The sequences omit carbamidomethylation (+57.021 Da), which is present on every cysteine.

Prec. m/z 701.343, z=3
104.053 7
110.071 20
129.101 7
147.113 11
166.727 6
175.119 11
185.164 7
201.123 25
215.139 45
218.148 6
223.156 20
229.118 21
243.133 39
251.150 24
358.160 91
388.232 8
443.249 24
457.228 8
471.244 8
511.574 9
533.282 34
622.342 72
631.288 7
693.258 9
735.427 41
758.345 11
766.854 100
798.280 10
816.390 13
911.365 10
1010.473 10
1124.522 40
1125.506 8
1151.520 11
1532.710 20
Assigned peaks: no assignments
Rank 1: no peptide assigned

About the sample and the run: Peptides were generated by digestion with trypsin. These spectra were measured on Q Exactive.